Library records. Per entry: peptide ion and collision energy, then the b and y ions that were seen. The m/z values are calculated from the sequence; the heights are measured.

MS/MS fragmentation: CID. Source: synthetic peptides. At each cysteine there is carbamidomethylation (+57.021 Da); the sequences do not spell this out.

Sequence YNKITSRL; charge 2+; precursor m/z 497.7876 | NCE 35
589.367;100 y5,
476.283;93 y4,
359.235;45 y6++,
717.462;42 y6,
432.240;39 b7++,
519.293;29 b4,
416.256;23 y7++,
278.114;22 b2,
406.208;15 b3,
375.235;11 y3,
620.340;4 b5,
831.505;3 y7,
863.473;3 b7,
260.150;2 b4++,
288.203;2 y2

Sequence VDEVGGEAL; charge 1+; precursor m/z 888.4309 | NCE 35
757.336;100 b8,
686.299;72 b7,
545.293;12 y6,
446.225;8 y5,
674.336;7 y7,
443.214;5 b4,
344.145;4 b3,
557.257;4 b6,
500.235;3 b5

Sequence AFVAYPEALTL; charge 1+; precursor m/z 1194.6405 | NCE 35
962.498;100 b9,
643.366;77 y6,
1063.546;69 b10,
806.429;27 y7,
849.414;26 b8,
552.282;9 b5,
877.467;8 y8,
778.377;5 b7,
976.535;3 y9,
546.313;2 y5,
389.218;1 b4,
649.334;1 b6

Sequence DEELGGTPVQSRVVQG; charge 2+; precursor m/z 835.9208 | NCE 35
798.405;100 b15++,
969.548;87 y9,
1467.744;44 b14,
702.294;32 b7,
1184.638;31 y12,
684.841;22 b13++,
734.376;22 b14++,
649.365;20 y13++,
773.426;19 y7,
1368.675;16 b13,
645.368;15 y6,
1127.617;12 y11,
713.886;10 y14++,
1070.595;9 y10,
374.119;6 b3,
487.203;6 b4,
558.336;6 y5,
1026.474;6 b10,
1269.607;6 b12,
898.415;5 b9,
544.225;4 b5,
601.246;4 b6,
1113.506;3 b11,
303.166;2 y3,
402.235;2 y4,
778.407;2 y15++,
872.495;2 y8,
1297.722;2 y13,
245.077;1 b2,
485.277;1 y9++,
592.823;1 y12++

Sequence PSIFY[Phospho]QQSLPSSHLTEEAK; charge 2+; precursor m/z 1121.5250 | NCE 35
1098.543;100 y10,
1072.999;62 y18++,
1298.659;14 y12,
1211.627;13 y11,
944.391;8 b7,
972.941;8 y16++,
1144.507;8 b9,
1012.954;7 b17++,
1048.472;7 b18++,
688.274;6 b5,
816.333;6 b6,
1029.483;6 y17++,
1665.767;5 b14,
827.426;4 y7,
899.406;4 y15++,
914.458;4 y8,
1031.423;4 b8,
1426.717;4 y13,
1554.776;4 y14,
577.283;3 y5,
690.367;3 y6,
1001.490;3 y9,
1552.683;3 b13,
1797.806;3 y15,
1895.858;3 b16,
476.235;1 y4,
833.387;1 b14++,
1766.815;1 b15

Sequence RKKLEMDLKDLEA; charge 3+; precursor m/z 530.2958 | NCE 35
685.895;100 b11++,
750.416;91 b12++,
451.250;52 b7++,
507.792;47 b8++,
629.353;43 b10++,
688.388;28 y6,
393.736;27 b6++,
328.216;19 b5++,
571.839;17 b9++,
413.298;14 b3,
655.425;14 b5,
803.415;12 y7,
716.889;11 y12++,
467.731;10 y8++,
575.304;10 y5,
934.455;9 y8,
901.492;6 b7,
652.842;5 y11++,
285.203;4 b2,
332.182;4 y3,
402.211;4 y7++,
447.209;4 y4,
1014.576;4 b8,
207.153;2 b3++,
219.098;2 y2,
263.695;2 b4++,
588.794;2 y10++,
786.465;2 b6

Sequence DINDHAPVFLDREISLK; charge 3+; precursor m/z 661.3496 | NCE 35
877.465;100 y15++,
763.337;85 b7,
694.401;70 y12++,
918.468;47 b16++,
761.868;33 b13++,
820.444;28 y14++,
862.405;26 b8,
595.247;25 b5,
861.926;23 b15++,
818.410;17 b14++,
373.232;13 y6++,
860.484;13 y7,
460.313;12 y4,
745.457;11 y6,
589.356;10 y5,
1316.757;10 y11,
560.822;9 y9++,
666.284;9 b6,
561.783;8 b10++,
1237.585;7 b11,
347.229;6 y3,
458.188;6 b4,
697.347;6 b12++,
1009.474;6 b9,
487.287;5 y8++,
610.356;5 y10++,
229.118;4 b2,
343.161;4 b3,
973.568;4 y8,
1120.636;4 y9,
260.197;3 y2,
430.745;3 y7++,
505.241;3 b9++,
619.296;3 b11++,
934.007;3 y16++,
1122.558;3 b10,
230.660;2 y4++,
431.706;2 b8++,
298.127;1 b5++,
1387.794;1 y12

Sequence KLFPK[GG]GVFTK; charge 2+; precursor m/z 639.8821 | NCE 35
890.509;100 y7,
1037.578;56 y8,
519.293;42 y8++,
445.758;27 y7++,
1150.662;25 y9,
389.255;21 b3,
1031.604;15 b8,
884.535;12 b7,
395.229;11 y3,
1132.651;11 b9,
575.835;10 y9++,
551.319;9 y5,
242.186;7 b2,
728.445;5 b5,
793.457;5 y6,
248.160;4 y2,
566.829;4 b9++,
494.297;3 y4,
397.232;2 y6++,
486.307;2 b4,
516.305;1 b8++,
785.467;1 b6

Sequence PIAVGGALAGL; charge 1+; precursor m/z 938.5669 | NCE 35
750.451;100 b9,
679.414;55 b8,
807.472;36 b10,
566.330;28 b7,
657.393;12 y8,
728.430;10 y9,
558.325;9 y7,
495.293;7 b6,
381.250;6 b4,
438.271;4 b5,
282.181;3 b3

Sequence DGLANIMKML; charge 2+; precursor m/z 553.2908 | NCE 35
487.744;100 b9++,
422.223;26 b8++,
974.480;25 b9,
522.278;24 y4,
843.439;18 b8,
375.206;12 y6++,
749.405;12 y6,
391.237;10 y3,
263.142;9 y2,
635.362;9 y5,
820.442;9 y7,
495.777;8 y9++,
715.344;8 b7,
584.304;7 b6,
286.140;5 b3,
357.177;4 b4,
471.220;4 b5,
467.267;2 y8++

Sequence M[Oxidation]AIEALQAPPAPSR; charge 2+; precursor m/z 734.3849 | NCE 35
624.346;100 y6,
844.423;79 b8,
625.349;25 y12++,
1109.566;25 b11,
695.383;23 y7,
359.204;22 y3,
773.386;13 b7,
823.442;12 y8,
645.328;9 b6,
1136.606;9 y11,
527.294;7 y5,
936.526;6 y9,
332.164;4 b3,
532.244;4 b5,
941.476;4 b9,
1007.563;4 y10,
461.206;2 b4,
660.867;2 y13++,
1249.690;1 y12,
1293.651;1 b13